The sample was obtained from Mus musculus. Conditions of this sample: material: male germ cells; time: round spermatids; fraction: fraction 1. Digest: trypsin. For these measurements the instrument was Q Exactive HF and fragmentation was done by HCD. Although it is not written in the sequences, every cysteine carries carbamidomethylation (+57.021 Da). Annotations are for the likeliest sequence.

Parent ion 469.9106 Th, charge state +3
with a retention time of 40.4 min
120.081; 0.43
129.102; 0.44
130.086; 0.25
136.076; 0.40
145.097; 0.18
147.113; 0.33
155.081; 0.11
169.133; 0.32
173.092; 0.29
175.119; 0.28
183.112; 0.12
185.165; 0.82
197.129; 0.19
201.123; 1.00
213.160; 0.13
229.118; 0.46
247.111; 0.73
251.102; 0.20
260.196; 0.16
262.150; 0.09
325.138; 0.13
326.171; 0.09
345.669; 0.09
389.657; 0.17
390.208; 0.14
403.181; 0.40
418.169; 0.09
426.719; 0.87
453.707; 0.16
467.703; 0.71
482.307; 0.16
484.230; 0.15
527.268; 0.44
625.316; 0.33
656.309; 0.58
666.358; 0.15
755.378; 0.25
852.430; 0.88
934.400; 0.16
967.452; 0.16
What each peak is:
  852.43 y7
  426.72 y7²⁺
  185.17 a2
  656.31 y5
  527.27 y4
  175.12 y1
  755.38 y6
  967.45 y8
  484.23 y8²⁺
  390.21 y3
  213.16 b2
  326.17 int(LDP)
  262.15 y2
Sequence: VIDLDPVEHQSR (prob. 0.99)
Mods: none | Molecular formula: C60H98N18O21 | Monoisotopic mass: 1406.7154 Da | Error: -3.8 ppm | Intensity explained: 38% | Bond coverage: 9 of 11 | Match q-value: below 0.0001 | From protein: X-linked retinitis pigmentosa GTPase regulator-interacting protein 1 (Rpgrip1, Q9EPQ2) | Position in protein: 1223-1234 | Taxon: Mus musculus | Order taken from the database: V1-I2, D3-L4